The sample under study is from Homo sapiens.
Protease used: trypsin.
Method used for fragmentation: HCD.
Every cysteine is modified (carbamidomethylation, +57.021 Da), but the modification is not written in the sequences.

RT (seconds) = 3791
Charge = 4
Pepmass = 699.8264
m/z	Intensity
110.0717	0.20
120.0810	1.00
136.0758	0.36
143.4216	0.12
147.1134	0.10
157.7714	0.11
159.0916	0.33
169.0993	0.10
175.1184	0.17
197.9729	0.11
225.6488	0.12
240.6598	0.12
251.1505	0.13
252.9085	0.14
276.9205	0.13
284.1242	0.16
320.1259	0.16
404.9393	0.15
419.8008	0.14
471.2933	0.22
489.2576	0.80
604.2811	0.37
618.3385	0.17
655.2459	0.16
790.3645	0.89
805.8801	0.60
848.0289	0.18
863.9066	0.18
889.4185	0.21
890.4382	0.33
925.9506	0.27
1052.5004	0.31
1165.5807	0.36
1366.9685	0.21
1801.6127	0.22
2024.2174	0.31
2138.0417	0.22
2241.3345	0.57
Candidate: DGFNPADVEAGLYGSHLYVWDWQR at M+1
Posterior probability: 90%
Chemical formula: C129H175N33O38; Calculated monoisotopic mass: 2794.2776 Da; From protein: Methanethiol oxidase (SELENBP1, Q13228); Organism: Homo sapiens
Peak identities: 120.0810 = imm. F; 790.3645 = y_5+; 489.2576 = y_3+; 604.2811 = y_4+; 1165.5807 = y_8+; 136.0758 = imm. Y; 159.0916 = imm. W; 890.4382 = y_14++; 1052.5004 = y_7+; 925.9506 = y_15++; 889.4185 = y_6+; 110.0717 = imm. H; 175.1184 = y_1+; 284.1242 = int. PAD; 320.1259 = b_3+; 251.1505 = int. HL; 169.0993 = int. PA